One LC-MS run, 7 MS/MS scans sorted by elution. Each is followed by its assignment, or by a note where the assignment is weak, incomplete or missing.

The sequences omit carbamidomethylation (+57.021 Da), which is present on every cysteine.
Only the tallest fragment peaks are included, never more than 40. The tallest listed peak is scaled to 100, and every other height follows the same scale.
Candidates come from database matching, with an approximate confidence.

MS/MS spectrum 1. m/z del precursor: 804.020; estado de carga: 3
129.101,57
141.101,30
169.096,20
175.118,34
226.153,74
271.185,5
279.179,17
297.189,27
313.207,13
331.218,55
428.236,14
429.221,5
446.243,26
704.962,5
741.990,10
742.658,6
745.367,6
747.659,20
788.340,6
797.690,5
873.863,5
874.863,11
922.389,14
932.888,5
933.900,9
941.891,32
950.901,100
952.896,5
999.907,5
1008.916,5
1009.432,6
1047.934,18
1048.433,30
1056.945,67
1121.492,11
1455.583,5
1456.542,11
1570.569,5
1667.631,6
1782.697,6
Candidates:
1) APKPDGPGGGPGGSHMGGNYGDDRR selected as M+1	0.90
Theoretical neutral mass: 2408.0676 Da | Intensity explained: 79% | Taxon: Homo sapiens | Residues the ladder does not order: A1-P2, P4-D5, P11-M16, G17-D22
Interpreted peaks:
129.101,57 (unknown)
141.101,30 (a2)
169.096,20 (b2)
175.118,34 (y1)
226.153,74 (internal PK)
271.185,5 (unknown)
279.179,17 (b3-H2O)
297.189,27 (b3)
313.207,13 (y2-H2O)
331.218,55 (y2)
428.236,14 (y3-H2O)
429.221,5 (y3-NH3)
446.243,26 (y3)
704.962,5 (y22³⁺)
741.990,10 (unknown)
742.658,6 (unknown)
745.367,6 (unknown)
747.659,20 (y23³⁺)
788.340,6 (y15²⁺)
797.690,5 (precursor-H2O³⁺)
873.863,5 (y18²⁺)
874.863,11 (unknown)
922.389,14 (y19²⁺)
932.888,5 (unknown)
933.900,9 (unknown)
941.891,32 (y20-H2O²⁺)
950.901,100 (y20²⁺)
952.896,5 (unknown)
999.907,5 (y21-NH3²⁺)
1008.916,5 (unknown)
1009.432,6 (y9)
1047.934,18 (y22-H2O²⁺)
1048.433,30 (y22-NH3²⁺)
1056.945,67 (y22²⁺)
1121.492,11 (unknown)
1455.583,5 (unknown)
1456.542,11 (unknown)
1570.569,5 (unknown)
1667.631,6 (unknown)
1782.697,6 (unknown)

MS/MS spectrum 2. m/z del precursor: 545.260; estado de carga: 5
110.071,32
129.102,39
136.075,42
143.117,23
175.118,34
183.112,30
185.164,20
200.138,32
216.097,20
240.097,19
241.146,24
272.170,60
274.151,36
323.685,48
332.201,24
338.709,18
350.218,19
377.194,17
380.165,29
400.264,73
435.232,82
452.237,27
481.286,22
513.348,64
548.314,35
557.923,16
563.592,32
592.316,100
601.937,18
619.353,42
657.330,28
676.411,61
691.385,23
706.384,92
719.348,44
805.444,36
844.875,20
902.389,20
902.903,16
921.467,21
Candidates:
1) LVHGGQVN(+0.98)LDMEDHQDQEYIKPR	0.90
Theoretical neutral mass: 2721.2817 Da | Intensity explained: 47% | Taxon: Homo sapiens | Residues the ladder does not order: L1-H3, G4-Q6, N8-L9, M11-D13, H14-E18
Interpreted peaks:
110.071,32 (imm. H)
129.102,39 (unknown)
136.075,42 (imm. Y)
143.117,23 (unknown)
175.118,34 (y1)
183.112,30 (unknown)
185.164,20 (a2)
200.138,32 (unknown)
216.097,20 (unknown)
240.097,19 (unknown)
241.146,24 (unknown)
272.170,60 (y2)
274.151,36 (unknown)
323.685,48 (unknown)
332.201,24 (unknown)
338.709,18 (y5²⁺)
350.218,19 (b3)
377.194,17 (unknown)
380.165,29 (internal HGGQ)
400.264,73 (y3)
435.232,82 (unknown)
452.237,27 (unknown)
481.286,22 (unknown)
513.348,64 (y4)
548.314,35 (unknown)
557.923,16 (unknown)
563.592,32 (y13³⁺)
592.316,100 (b6)
601.937,18 (y14³⁺)
619.353,42 (unknown)
657.330,28 (y10²⁺)
676.411,61 (y5)
691.385,23 (b7)
706.384,92 (unknown)
719.348,44 (unknown)
805.444,36 (unknown)
844.875,20 (unknown)
902.389,20 (y14²⁺)
902.903,16 (unknown)
921.467,21 (unknown)

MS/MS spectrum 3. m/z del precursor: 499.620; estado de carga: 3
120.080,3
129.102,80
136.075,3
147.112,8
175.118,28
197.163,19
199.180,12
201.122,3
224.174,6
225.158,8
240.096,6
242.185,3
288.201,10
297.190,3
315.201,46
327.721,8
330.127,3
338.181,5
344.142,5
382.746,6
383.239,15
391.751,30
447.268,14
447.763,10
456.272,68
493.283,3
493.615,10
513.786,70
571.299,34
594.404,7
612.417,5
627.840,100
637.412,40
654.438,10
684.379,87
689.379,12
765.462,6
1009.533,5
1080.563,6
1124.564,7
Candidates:
1) KLLDDEQPLRLR selected as M+1	0.90
Theoretical neutral mass: 1494.8518 Da | Intensity explained: 72% | Taxon: Homo sapiens | Residues the ladder does not order: P8-R10
Interpreted peaks:
120.080,3 (unknown)
129.102,80 (unknown)
136.075,3 (unknown)
147.112,8 (unknown)
175.118,28 (y1)
197.163,19 (unknown)
199.180,12 (unknown)
201.122,3 (unknown)
224.174,6 (b2-H2O)
225.158,8 (b2-NH3)
240.096,6 (unknown)
242.185,3 (b2)
288.201,10 (y2)
297.190,3 (unknown)
315.201,46 (unknown)
327.721,8 (y5²⁺)
330.127,3 (unknown)
338.181,5 (unknown)
344.142,5 (internal LDD)
382.746,6 (unknown)
383.239,15 (y6-NH3²⁺)
391.751,30 (y6²⁺)
447.268,14 (y7-H2O²⁺)
447.763,10 (y7-NH3²⁺)
456.272,68 (y7²⁺)
493.283,3 (precursor-H2O³⁺)
493.615,10 (precursor-NH3³⁺)
513.786,70 (y8²⁺)
571.299,34 (y9²⁺)
594.404,7 (unknown)
612.417,5 (unknown)
627.840,100 (y10²⁺)
637.412,40 (y5-NH3)
654.438,10 (y5)
684.379,87 (y11²⁺)
689.379,12 (unknown)
765.462,6 (y6-NH3)
1009.533,5 (y8-NH3)
1080.563,6 (unknown)
1124.564,7 (y9-NH3)

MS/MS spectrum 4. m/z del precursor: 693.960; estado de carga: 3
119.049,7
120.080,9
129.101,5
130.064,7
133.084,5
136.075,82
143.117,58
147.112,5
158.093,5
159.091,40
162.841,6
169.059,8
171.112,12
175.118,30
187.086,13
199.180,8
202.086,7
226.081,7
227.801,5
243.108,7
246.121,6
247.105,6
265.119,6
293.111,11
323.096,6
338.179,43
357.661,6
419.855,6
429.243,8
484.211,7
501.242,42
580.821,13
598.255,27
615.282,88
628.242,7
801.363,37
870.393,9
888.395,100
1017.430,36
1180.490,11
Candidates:
1) GLEDNQGGQYESWNYYR selected as M+1	0.80
Interpreted peaks:
119.049,7 (unknown)
120.080,9 (unknown)
129.101,5 (unknown)
130.064,7 (unknown)
133.084,5 (unknown)
136.075,82 (imm. Y)
143.117,58 (a2)
147.112,5 (unknown)
158.093,5 (y1-NH3)
159.091,40 (imm. W)
162.841,6 (unknown)
169.059,8 (unknown)
171.112,12 (b2)
175.118,30 (y1)
187.086,13 (unknown)
199.180,8 (unknown)
202.086,7 (unknown)
226.081,7 (unknown)
227.801,5 (unknown)
243.108,7 (internal NQ)
246.121,6 (unknown)
247.105,6 (unknown)
265.119,6 (internal YE-CO)
293.111,11 (internal YE)
323.096,6 (unknown)
338.179,43 (y2)
357.661,6 (unknown)
419.855,6 (unknown)
429.243,8 (unknown)
484.211,7 (y3-NH3)
501.242,42 (y3)
580.821,13 (unknown)
598.255,27 (y4-NH3)
615.282,88 (y4)
628.242,7 (unknown)
801.363,37 (y5)
870.393,9 (y6-H2O)
888.395,100 (y6)
1017.430,36 (y7)
1180.490,11 (y8)

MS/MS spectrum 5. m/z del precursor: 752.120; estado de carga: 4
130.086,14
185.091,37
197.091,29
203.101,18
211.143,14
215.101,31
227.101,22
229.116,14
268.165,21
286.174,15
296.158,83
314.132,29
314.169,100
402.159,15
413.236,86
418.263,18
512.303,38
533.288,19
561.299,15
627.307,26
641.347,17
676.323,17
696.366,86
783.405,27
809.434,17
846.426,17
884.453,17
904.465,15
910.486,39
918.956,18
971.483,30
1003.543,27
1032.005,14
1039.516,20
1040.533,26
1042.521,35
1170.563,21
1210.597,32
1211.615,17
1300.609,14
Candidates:
1) (+43.01)-ATVVVEATEPEPSGSIANPAASTSPSLSHR	0.90
Theoretical neutral mass: 3004.4738 Da | Intensity explained: 15% | Taxon: Homo sapiens | Residues the ladder does not order: A1-E9, P10-E11, P12-A20, S24-R30
Interpreted peaks:
130.086,14 (unknown)
185.091,37 (unknown)
197.091,29 (unknown)
203.101,18 (unknown)
211.143,14 (unknown)
215.101,31 (unknown)
227.101,22 (unknown)
229.116,14 (unknown)
268.165,21 (unknown)
286.174,15 (unknown)
296.158,83 (unknown)
314.132,29 (internal EPS)
314.169,100 (unknown)
402.159,15 (unknown)
413.236,86 (unknown)
418.263,18 (unknown)
512.303,38 (unknown)
533.288,19 (unknown)
561.299,15 (unknown)
627.307,26 (unknown)
641.347,17 (unknown)
676.323,17 (unknown)
696.366,86 (unknown)
783.405,27 (y7)
809.434,17 (unknown)
846.426,17 (unknown)
884.453,17 (y8)
904.465,15 (unknown)
910.486,39 (unknown)
918.956,18 (y19²⁺)
971.483,30 (y9)
1003.543,27 (unknown)
1032.005,14 (y21²⁺)
1039.516,20 (unknown)
1040.533,26 (unknown)
1042.521,35 (y10)
1170.563,21 (unknown)
1210.597,32 (unknown)
1211.615,17 (unknown)
1300.609,14 (unknown)

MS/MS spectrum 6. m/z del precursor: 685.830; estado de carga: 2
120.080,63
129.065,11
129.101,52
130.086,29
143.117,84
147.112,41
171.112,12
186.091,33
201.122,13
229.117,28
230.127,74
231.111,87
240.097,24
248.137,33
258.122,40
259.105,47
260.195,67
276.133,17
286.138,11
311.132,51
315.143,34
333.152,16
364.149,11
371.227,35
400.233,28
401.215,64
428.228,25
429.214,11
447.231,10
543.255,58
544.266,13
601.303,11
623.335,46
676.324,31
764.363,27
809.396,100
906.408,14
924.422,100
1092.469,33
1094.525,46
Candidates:
1) QFGIDGESFELK selected as M+1	0.90
Theoretical neutral mass: 1368.6561 Da | Intensity explained: 70% | Taxon: Homo sapiens | Residues the ladder does not order: Q1-F2, G6-E7, S8-E10
Interpreted peaks:
120.080,63 (imm. F)
129.065,11 (unknown)
129.101,52 (y1-H2O)
130.086,29 (y1-NH3)
143.117,84 (internal GI-CO)
147.112,41 (y1)
171.112,12 (internal GI)
186.091,33 (unknown)
201.122,13 (internal ID-CO)
229.117,28 (internal ID)
230.127,74 (unknown)
231.111,87 (unknown)
240.097,24 (unknown)
248.137,33 (a2)
258.122,40 (b2-H2O)
259.105,47 (b2-NH3)
260.195,67 (y2)
276.133,17 (b2)
286.138,11 (internal GID)
311.132,51 (unknown)
315.143,34 (b3-H2O)
333.152,16 (b3)
364.149,11 (internal ESF)
371.227,35 (y3-H2O)
400.233,28 (unknown)
401.215,64 (unknown)
428.228,25 (b4-H2O)
429.214,11 (b4-NH3)
447.231,10 (unknown)
543.255,58 (b5-H2O)
544.266,13 (unknown)
601.303,11 (unknown)
623.335,46 (y5)
676.324,31 (precursor-H2O²⁺)
764.363,27 (unknown)
809.396,100 (y7)
906.408,14 (y8-H2O)
924.422,100 (y8)
1092.469,33 (unknown)
1094.525,46 (y10)

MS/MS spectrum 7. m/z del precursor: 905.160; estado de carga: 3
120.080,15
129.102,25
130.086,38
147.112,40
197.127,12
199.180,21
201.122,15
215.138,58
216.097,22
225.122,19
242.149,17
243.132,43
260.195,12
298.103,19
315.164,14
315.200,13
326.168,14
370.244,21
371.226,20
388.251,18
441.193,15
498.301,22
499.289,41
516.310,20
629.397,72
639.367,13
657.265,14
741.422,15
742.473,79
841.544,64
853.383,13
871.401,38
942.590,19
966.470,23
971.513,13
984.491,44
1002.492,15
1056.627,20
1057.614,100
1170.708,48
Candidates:
1) ELTDESLTLLEADILN(+0.98)TVLLQQLK	0.99
Theoretical neutral mass: 2712.4685 Da | Intensity explained: 75% | Taxon: Homo sapiens | Residues the ladder does not order: E1-L2, T3-L9, L10-I14
Interpreted peaks:
120.080,15 (unknown)
129.102,25 (y1-H2O)
130.086,38 (y1-NH3)
147.112,40 (y1)
197.127,12 (unknown)
199.180,21 (unknown)
201.122,15 (internal SL)
215.138,58 (a2)
216.097,22 (unknown)
225.122,19 (b2-H2O)
242.149,17 (internal LQ)
243.132,43 (b2)
260.195,12 (y2)
298.103,19 (unknown)
315.164,14 (unknown)
315.200,13 (y5²⁺)
326.168,14 (b3-H2O)
370.244,21 (y3-H2O)
371.226,20 (y3-NH3)
388.251,18 (y3)
441.193,15 (b4-H2O)
498.301,22 (y4-H2O)
499.289,41 (unknown)
516.310,20 (y4)
629.397,72 (y5)
639.367,13 (unknown)
657.265,14 (b6-H2O)
741.422,15 (unknown)
742.473,79 (y6)
841.544,64 (y7)
853.383,13 (unknown)
871.401,38 (b8-H2O)
942.590,19 (y8)
966.470,23 (unknown)
971.513,13 (unknown)
984.491,44 (unknown)
1002.492,15 (b9)
1056.627,20 (unknown)
1057.614,100 (y9)
1170.708,48 (y10)

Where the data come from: Taxonomy: Homo sapiens. The protease here was trypsin. Fragmentation: HCD.